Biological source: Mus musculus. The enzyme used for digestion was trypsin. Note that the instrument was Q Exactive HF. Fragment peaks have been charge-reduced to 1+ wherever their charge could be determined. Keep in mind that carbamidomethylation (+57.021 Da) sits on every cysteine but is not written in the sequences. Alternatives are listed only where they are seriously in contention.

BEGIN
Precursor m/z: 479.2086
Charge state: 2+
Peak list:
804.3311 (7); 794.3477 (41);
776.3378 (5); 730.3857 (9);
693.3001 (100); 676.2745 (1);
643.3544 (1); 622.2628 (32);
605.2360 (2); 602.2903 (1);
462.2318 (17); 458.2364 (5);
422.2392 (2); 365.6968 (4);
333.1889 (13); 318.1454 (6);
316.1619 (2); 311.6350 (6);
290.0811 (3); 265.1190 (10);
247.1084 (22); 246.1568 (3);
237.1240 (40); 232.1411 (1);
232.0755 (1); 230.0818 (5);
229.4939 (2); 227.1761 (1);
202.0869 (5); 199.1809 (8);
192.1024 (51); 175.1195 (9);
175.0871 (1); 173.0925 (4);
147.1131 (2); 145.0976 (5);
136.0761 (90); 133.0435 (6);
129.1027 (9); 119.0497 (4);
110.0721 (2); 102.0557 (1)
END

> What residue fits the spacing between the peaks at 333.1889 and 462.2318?
The separation is 129.0429, consistent with glutamate (E) at residue mass 129.0426.

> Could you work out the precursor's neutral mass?
956.403 Da, the result of (m/z minus 1.00728) times 2.

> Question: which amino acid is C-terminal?
Arginine, R.

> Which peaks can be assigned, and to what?
* 175.1195 = y(1)
* 246.1568 = y(2)
* 333.1889 = y(3)
* 462.2318 = y(4)
* 622.2628 = y(5)
* 311.6350 = y(5) 2+
* 693.3001 = y(6)
* 794.3477 = y(7)
* 265.1190 = b(2)
* 316.1619 = y(3)-NH3
* 605.2360 = y(5)-NH3
* 676.2745 = y(6)-NH3
* 776.3378 = y(7)-H2O
* 247.1084 = b(2)-H2O
* 318.1454 = b(3)-H2O
* 237.1240 = a(2)
* 145.0976 = internal-TA-CO
* 173.0925 = internal-TA
* 232.0755 = internal-AC
* 290.0811 = internal-CE
* 102.0557 = Imm-E
* 133.0435 = Imm-C(cam)
* 136.0761 = Imm-Y

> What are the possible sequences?
YTACESAR
Estimated probability: 0.99
Close rivals: none close

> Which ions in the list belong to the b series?
b2.

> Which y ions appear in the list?
y1, y2, y3, y4, y5, y6 and y7.

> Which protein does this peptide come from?
Prothrombin (F2, P00735, Bos taurus), residues 88 to 95.